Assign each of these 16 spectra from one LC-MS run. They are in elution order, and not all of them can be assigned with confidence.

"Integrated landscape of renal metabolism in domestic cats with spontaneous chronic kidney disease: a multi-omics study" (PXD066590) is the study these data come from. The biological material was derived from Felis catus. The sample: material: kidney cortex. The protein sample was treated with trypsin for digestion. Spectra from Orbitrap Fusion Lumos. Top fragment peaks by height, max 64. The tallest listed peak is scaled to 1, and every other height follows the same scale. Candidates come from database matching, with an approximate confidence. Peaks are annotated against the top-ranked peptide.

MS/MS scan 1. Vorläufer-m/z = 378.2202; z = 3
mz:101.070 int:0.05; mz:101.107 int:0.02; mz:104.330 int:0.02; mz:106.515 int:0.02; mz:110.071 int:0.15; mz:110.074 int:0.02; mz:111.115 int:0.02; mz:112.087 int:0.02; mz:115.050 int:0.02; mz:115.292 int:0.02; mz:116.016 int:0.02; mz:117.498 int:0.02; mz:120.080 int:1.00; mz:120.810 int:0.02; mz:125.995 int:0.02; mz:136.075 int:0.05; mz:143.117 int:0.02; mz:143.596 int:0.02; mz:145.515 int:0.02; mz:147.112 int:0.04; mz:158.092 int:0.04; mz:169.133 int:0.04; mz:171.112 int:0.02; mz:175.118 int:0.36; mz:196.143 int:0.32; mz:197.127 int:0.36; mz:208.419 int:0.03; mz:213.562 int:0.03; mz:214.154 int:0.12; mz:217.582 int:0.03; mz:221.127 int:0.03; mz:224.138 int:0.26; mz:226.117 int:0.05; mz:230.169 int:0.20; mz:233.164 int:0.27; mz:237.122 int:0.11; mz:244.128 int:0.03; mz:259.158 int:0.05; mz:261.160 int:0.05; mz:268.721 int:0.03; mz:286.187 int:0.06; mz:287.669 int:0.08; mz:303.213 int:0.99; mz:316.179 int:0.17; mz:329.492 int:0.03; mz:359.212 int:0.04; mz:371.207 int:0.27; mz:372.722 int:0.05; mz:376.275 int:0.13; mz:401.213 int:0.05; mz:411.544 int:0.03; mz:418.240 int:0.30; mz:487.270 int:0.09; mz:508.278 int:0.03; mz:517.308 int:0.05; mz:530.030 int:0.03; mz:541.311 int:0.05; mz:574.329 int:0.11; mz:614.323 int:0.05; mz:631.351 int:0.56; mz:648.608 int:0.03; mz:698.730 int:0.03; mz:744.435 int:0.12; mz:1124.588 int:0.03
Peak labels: no ion series assigned
Top candidate: unidentified

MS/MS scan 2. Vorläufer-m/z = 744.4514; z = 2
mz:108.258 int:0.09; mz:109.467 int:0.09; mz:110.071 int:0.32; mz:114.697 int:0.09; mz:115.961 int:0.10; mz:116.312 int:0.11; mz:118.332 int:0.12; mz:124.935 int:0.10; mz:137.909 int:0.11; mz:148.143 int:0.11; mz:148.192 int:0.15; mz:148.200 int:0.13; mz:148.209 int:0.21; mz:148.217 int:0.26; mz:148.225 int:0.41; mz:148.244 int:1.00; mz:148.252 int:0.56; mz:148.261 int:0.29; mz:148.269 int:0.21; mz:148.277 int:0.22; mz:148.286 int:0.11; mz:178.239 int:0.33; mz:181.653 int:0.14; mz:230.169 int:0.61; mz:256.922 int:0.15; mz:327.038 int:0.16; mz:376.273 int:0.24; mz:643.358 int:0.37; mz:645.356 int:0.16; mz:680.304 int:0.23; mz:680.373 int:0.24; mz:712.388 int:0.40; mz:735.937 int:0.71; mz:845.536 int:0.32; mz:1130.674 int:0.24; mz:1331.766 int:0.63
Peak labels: cleaved tag = 230.169; y1 = 376.273; b4 = 643.358; precursor-NH3++ = 735.937; y5 = 845.536; y8 = 1130.674
Top candidate: [TMT6plex]-QIGDALREK[TMT6plex]
Reliability: 55%
Runners-up: -

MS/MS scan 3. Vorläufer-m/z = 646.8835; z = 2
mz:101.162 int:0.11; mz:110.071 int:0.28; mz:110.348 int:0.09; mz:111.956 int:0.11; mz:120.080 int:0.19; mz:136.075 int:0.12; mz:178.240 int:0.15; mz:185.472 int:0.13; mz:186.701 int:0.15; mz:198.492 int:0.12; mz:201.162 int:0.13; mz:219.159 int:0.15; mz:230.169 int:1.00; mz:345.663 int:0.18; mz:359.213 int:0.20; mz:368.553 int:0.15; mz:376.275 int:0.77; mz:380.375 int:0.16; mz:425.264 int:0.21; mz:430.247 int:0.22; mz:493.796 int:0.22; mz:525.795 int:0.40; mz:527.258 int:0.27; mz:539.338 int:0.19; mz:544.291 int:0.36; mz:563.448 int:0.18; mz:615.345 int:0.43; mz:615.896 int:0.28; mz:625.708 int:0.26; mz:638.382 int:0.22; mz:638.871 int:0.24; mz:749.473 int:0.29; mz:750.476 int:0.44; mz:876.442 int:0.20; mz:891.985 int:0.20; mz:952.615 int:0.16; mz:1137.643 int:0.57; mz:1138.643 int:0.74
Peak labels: immonium Y = 136.075; cleaved tag = 230.169; y1 = 376.275; b3-NH3 = 527.258; y2 = 539.338; b3 = 544.291; precursor-NH3++ = 638.382; y4 = 749.473
Top candidate: [TMT6plex]-GEQIPYK[TMT6plex]
Reliability: 35%
Runners-up: -

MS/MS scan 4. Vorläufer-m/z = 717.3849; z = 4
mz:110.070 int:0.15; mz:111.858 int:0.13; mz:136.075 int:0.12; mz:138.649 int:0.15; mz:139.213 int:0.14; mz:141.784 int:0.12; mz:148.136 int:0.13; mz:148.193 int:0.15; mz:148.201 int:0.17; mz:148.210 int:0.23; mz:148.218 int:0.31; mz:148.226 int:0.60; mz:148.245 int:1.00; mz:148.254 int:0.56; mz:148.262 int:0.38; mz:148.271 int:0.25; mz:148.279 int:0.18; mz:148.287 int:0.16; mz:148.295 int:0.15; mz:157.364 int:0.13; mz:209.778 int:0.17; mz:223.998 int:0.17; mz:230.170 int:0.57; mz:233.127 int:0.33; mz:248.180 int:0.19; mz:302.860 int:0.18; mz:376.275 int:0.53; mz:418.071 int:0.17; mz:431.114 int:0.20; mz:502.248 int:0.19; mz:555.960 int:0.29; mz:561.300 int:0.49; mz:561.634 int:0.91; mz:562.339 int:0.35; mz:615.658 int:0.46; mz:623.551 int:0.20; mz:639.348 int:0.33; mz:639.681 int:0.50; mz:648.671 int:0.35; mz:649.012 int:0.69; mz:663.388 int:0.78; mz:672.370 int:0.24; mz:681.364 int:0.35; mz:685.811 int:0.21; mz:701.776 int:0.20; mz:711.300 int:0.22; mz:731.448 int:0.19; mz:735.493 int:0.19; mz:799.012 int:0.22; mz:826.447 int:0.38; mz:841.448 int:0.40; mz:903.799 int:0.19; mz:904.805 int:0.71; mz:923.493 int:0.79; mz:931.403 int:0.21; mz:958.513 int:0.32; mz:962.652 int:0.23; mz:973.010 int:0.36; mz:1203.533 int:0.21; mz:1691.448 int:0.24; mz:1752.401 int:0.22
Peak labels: immonium H = 110.070; immonium Y = 136.075; cleaved tag = 230.170; y1 = 376.275; b10+++ = 561.300; b10+++ 13C = 561.634; y3 = 562.339; b11+++ = 615.658; b12+++ = 648.671; y4 = 663.388; b4 = 672.370; y5 = 826.447; b10++ = 841.448; y6 = 923.493
Top candidate: [TMT6plex]-EALEHK[TMT6plex]DREDYVPYTGEK[TMT6plex]
Reliability: 90%
Runners-up: -
Modifications: a TMT 6/10/11-plex tag on the N-terminus, a TMT 6/10/11-plex tag on K6 and a TMT 6/10/11-plex tag on K18
Protein match: Tropomodulin 3 (TMOD3, A0ABI7ZNA3)

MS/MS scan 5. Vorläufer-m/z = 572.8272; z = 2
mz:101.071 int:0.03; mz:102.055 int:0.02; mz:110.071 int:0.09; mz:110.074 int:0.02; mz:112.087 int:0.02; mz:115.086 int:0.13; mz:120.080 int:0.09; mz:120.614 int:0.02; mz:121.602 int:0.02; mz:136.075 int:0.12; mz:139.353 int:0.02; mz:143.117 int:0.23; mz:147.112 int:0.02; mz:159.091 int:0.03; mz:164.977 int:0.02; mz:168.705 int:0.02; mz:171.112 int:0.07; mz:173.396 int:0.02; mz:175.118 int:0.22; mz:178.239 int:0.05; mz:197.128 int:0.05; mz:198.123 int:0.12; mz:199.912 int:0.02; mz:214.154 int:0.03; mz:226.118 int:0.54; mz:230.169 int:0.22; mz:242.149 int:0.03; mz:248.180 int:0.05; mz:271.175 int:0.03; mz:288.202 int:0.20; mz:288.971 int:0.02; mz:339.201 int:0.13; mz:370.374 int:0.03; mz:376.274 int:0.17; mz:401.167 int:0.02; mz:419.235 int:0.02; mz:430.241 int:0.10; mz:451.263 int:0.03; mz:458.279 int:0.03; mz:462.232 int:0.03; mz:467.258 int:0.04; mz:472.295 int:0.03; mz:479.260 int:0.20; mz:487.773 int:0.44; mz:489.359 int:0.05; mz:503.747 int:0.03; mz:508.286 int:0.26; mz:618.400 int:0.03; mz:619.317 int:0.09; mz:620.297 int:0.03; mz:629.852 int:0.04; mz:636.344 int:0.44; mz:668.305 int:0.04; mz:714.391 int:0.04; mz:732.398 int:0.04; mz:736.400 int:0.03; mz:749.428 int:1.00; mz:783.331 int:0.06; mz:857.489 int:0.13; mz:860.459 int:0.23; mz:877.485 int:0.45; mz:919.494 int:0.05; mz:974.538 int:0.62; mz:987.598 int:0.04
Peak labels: no ion series assigned
Top candidate: no reliable match

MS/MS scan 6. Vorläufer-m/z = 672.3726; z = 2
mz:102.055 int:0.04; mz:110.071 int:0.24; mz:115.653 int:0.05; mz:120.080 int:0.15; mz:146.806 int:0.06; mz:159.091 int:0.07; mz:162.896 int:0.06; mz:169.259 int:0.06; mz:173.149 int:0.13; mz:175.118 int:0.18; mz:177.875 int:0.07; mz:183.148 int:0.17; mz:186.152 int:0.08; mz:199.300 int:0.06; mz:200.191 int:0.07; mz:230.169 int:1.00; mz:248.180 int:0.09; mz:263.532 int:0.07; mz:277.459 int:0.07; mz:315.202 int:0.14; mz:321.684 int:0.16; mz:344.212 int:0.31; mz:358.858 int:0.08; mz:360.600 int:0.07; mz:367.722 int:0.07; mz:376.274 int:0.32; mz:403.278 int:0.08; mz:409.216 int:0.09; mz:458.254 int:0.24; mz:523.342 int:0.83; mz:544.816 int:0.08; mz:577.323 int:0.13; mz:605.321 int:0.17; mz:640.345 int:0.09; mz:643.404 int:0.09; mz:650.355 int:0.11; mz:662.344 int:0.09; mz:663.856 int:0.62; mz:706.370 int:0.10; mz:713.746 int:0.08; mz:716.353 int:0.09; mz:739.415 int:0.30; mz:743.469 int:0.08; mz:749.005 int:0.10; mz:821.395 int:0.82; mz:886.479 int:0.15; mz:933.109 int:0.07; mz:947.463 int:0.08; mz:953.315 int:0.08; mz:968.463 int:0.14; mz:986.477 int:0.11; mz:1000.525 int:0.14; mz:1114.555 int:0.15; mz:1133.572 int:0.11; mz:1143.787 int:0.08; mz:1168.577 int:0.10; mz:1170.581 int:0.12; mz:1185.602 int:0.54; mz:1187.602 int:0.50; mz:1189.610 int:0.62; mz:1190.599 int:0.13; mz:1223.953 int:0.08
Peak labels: no ion series assigned
Top candidate: unassigned

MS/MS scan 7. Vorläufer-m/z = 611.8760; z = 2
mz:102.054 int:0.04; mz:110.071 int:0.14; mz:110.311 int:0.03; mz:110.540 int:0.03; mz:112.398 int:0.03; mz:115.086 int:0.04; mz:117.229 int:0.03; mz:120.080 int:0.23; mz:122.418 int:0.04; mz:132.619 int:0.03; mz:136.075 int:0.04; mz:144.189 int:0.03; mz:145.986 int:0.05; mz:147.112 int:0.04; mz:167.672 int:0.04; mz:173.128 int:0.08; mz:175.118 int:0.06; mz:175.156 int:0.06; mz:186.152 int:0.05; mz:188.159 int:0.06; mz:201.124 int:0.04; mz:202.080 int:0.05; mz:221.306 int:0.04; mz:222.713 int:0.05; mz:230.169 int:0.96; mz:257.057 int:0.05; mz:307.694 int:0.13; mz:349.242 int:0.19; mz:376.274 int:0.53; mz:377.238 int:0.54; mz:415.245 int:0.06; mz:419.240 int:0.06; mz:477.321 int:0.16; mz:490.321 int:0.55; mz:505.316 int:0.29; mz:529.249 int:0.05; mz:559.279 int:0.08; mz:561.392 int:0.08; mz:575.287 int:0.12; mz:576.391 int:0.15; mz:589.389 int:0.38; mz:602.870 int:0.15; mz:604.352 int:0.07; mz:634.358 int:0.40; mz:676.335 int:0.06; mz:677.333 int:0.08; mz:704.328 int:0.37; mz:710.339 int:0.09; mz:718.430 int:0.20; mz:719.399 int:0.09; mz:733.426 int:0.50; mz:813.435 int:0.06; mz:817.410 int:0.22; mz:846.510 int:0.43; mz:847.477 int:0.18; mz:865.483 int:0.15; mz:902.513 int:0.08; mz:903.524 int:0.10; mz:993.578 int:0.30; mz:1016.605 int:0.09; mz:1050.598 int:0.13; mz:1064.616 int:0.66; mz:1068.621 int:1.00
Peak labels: no ion series assigned
Top candidate: no peptide assigned

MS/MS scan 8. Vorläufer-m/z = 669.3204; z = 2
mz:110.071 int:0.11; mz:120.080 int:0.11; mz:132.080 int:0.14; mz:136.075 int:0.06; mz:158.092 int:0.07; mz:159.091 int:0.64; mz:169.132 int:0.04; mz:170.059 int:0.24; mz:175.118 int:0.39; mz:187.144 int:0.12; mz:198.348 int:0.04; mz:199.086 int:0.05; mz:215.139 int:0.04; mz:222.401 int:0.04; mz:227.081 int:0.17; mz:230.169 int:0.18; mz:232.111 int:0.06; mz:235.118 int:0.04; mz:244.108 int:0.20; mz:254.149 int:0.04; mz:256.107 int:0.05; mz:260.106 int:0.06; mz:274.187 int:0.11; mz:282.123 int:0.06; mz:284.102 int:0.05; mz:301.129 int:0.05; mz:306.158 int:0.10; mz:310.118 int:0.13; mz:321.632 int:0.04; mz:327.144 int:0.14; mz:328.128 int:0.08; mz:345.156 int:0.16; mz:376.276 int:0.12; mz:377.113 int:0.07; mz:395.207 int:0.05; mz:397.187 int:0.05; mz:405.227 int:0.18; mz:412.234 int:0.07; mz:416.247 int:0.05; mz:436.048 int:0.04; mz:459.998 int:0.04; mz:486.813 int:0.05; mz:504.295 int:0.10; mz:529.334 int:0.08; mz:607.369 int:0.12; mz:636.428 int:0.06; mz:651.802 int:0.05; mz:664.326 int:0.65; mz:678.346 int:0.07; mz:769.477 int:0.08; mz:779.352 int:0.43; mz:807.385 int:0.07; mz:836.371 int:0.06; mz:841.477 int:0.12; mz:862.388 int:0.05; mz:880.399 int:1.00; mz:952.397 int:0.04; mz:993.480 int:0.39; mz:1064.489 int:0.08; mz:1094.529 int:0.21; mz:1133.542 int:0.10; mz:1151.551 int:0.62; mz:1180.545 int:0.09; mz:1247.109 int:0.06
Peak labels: no ion series assigned
Top candidate: unknown

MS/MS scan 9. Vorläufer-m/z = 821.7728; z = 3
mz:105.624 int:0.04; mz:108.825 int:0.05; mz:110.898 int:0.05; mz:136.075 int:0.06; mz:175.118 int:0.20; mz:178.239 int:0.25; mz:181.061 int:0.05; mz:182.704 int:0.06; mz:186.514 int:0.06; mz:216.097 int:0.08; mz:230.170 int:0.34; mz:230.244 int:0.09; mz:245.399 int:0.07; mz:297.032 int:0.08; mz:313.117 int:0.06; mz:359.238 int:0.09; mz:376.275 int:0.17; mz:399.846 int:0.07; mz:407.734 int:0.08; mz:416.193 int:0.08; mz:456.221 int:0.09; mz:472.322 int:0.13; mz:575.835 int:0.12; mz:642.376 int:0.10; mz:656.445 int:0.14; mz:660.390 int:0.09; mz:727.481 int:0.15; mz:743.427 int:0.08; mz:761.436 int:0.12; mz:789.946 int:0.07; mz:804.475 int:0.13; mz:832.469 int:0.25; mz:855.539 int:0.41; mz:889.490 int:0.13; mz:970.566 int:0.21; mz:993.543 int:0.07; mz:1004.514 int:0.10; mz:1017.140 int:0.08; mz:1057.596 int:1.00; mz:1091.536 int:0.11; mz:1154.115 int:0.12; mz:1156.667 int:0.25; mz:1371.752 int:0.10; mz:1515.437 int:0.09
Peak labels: no ion series assigned
Top candidate: unknown

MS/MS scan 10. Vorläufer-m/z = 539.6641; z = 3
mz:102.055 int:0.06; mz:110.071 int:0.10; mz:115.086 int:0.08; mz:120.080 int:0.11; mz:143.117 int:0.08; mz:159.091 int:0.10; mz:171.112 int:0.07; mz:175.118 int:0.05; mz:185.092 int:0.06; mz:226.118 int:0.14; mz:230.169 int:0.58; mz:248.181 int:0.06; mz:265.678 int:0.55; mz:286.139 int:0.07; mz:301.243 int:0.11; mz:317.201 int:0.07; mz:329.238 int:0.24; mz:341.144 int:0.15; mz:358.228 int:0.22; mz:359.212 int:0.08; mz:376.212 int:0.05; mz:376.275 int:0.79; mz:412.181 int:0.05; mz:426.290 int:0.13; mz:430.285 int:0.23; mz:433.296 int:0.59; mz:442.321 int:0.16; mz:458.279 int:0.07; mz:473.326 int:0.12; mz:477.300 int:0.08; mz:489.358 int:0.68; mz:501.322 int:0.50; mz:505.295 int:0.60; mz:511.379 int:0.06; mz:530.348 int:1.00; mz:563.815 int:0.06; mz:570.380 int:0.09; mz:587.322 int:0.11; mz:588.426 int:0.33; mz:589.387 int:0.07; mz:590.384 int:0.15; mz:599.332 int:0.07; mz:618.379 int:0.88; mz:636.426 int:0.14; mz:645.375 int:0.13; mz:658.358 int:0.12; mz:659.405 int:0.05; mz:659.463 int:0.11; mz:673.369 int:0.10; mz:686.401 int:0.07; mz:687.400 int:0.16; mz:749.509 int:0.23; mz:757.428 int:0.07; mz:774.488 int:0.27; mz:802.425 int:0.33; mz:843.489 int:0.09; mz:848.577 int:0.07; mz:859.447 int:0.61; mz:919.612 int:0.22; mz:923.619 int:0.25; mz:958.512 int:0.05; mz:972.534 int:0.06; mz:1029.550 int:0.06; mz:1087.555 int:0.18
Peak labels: no ion series assigned
Top candidate: none found

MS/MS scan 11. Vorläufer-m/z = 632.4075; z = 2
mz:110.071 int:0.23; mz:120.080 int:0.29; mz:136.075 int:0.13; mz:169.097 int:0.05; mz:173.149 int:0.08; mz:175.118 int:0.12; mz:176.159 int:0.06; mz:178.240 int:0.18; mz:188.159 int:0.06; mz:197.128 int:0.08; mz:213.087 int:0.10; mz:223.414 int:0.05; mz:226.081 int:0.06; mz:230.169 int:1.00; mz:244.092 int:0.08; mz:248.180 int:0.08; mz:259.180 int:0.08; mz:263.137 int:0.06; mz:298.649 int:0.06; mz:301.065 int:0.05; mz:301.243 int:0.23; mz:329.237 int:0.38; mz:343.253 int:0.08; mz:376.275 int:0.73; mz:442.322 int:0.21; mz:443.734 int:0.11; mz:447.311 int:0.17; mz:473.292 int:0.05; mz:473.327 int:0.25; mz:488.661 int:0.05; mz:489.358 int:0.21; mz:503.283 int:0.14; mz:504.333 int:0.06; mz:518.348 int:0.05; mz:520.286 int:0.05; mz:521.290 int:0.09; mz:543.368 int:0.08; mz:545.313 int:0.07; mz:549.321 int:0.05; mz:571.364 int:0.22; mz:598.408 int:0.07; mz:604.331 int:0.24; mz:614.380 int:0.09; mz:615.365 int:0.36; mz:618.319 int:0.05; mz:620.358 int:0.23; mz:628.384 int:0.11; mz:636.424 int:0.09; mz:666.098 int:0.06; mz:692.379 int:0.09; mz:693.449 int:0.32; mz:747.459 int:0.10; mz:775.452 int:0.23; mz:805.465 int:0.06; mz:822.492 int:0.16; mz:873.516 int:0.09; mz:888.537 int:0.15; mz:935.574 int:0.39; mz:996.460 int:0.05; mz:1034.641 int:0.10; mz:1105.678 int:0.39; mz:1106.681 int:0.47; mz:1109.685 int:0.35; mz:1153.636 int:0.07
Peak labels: immonium F = 120.080; cleaved tag = 230.169; a1 = 301.243; b1 = 329.237; y1 = 376.275; b2 = 442.322; y2 = 489.358; a3 = 543.368; b3 = 571.364; b4 = 628.384; y3 = 636.424; y4 = 693.449; a5 = 747.459; b5 = 775.452; y5-NH3 = 805.465; y5 = 822.492; b6 = 888.537; y6 = 935.574
Top candidate: [TMT6plex]-VLEGFIK[TMT6plex]
Reliability: 99%
Runners-up: -
Modifications: a TMT 6/10/11-plex tag on the N-terminus and a TMT 6/10/11-plex tag on K7
Protein match: protein disulfide-isomerase (CRELD1, A0ABI7WZ93)

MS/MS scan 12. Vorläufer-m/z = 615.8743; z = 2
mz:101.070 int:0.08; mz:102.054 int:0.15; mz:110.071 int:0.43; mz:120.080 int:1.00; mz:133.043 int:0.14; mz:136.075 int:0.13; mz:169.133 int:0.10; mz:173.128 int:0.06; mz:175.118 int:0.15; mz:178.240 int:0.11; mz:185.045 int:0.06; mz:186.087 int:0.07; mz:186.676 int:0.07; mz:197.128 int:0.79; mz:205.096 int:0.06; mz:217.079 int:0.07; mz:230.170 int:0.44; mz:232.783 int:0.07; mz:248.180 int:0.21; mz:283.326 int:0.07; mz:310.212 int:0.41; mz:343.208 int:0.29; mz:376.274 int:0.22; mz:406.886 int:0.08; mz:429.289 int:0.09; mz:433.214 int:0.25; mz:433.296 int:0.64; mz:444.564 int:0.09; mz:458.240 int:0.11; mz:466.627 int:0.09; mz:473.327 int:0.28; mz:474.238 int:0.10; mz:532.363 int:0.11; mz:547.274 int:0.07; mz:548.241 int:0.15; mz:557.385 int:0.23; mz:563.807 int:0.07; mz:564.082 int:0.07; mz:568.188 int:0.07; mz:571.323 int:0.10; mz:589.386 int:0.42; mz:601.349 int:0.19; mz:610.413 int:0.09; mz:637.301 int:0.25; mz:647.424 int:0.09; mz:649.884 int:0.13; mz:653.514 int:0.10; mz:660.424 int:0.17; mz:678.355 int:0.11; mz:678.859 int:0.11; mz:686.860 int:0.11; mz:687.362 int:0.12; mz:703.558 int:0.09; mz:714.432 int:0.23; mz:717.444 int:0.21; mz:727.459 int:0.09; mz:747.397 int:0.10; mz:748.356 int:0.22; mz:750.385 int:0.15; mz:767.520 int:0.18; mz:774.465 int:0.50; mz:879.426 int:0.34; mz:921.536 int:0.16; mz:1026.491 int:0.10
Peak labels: no ion series assigned
Top candidate: unassigned

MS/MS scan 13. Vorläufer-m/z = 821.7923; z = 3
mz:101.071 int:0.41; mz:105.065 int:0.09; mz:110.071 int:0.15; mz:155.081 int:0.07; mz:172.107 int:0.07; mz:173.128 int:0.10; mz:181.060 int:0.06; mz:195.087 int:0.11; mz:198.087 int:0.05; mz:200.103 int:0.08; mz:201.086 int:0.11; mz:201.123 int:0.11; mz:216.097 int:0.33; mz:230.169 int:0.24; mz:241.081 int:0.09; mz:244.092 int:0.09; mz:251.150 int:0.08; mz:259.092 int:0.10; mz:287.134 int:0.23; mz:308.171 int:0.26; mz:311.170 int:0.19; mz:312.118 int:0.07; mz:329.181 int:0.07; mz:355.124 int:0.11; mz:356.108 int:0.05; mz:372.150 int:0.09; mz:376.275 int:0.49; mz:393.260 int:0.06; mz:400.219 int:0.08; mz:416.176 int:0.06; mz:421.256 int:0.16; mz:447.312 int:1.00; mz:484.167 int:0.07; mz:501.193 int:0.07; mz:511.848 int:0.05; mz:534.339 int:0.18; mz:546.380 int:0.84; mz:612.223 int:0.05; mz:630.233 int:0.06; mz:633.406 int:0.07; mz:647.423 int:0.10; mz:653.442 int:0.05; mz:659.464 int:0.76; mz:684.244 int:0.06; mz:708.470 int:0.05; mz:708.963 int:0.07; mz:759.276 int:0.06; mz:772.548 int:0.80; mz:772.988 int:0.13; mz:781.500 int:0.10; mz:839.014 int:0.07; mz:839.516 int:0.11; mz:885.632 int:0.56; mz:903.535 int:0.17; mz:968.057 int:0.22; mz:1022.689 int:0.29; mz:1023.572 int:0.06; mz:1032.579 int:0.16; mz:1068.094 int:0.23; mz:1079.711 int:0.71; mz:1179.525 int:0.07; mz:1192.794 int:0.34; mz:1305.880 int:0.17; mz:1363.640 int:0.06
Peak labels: no ion series assigned
Top candidate: none found

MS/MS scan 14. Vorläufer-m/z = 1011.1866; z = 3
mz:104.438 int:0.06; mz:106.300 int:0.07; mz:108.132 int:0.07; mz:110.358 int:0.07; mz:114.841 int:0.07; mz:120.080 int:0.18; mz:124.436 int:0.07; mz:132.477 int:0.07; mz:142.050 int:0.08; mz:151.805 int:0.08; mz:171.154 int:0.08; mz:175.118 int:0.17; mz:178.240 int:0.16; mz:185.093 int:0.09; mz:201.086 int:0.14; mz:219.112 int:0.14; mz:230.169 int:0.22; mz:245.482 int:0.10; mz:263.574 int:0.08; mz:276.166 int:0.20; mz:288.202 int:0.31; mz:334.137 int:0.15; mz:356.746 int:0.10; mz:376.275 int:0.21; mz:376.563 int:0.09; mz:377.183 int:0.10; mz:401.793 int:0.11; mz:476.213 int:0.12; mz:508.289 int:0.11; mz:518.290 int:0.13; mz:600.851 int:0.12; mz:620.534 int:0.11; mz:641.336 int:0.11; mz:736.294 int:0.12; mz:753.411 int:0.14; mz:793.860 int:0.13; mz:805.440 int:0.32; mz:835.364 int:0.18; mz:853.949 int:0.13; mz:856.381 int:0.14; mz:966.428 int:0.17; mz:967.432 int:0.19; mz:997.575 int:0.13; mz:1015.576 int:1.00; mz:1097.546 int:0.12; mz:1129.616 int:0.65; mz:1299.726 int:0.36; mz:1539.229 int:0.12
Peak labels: no ion series assigned
Top candidate: not identified

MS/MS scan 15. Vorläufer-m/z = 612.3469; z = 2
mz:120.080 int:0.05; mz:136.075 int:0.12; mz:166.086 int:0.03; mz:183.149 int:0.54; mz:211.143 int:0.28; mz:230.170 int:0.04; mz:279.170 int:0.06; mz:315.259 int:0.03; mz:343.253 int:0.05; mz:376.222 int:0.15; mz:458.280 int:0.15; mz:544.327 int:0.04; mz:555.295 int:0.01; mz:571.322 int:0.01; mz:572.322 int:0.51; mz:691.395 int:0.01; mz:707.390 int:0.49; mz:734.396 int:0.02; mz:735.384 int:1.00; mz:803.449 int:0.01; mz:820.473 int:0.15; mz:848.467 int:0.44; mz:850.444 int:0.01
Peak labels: no ion series assigned
Top candidate: no confident match

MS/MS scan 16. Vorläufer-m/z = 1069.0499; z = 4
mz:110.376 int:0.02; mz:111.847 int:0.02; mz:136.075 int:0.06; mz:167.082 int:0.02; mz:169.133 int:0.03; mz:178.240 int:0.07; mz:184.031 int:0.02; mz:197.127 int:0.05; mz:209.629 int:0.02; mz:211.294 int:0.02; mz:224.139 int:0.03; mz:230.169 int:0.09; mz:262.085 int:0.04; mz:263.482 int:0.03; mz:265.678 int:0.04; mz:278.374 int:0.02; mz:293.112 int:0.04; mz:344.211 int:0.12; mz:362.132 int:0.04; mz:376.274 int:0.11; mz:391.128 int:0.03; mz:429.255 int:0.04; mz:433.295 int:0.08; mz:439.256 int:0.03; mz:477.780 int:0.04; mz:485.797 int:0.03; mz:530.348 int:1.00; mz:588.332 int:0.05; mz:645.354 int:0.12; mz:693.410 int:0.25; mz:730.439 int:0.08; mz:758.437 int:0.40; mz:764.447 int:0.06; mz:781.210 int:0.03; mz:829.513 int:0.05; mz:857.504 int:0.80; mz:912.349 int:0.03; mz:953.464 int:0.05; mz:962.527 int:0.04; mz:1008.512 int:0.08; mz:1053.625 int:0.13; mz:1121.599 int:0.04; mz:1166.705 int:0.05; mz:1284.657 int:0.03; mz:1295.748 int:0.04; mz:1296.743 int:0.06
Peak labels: immonium Y = 136.075; VP-CO internal = 169.133; VP internal = 197.127; cleaved tag = 230.169; TC[Carbamidomethyl] internal = 262.085; y3++ = 265.678; YE internal = 293.112; b1 = 344.211; y1 = 376.274; TC[Carbamidomethyl]E internal = 391.128; y2 = 433.295; PVLE internal = 439.256; y3 = 530.348; b3 = 588.332; b4 = 645.354; y4 = 693.410; a5 = 730.439; b5 = 758.437; y5 = 764.447; a6 = 829.513; b6 = 857.504; y7 = 1008.512; b8 = 1053.625; y8 = 1121.599; b9 = 1166.705; y9 = 1284.657; b10 = 1295.748; b10 13C = 1296.743
Top candidate: [TMT6plex]-NPFGLVPVLENSQGQLIYESAITC[Carbamidomethyl]EYLDEAYPGK[TMT6plex]
Reliability: 90%
Runners-up: -
Modifications: a TMT 6/10/11-plex tag on the N-terminus, carbamidomethylation on C24 and a TMT 6/10/11-plex tag on K34
Protein match: Glutathione-dependent dehydroascorbate reductase (GSTO1, A0ABI7VZF3)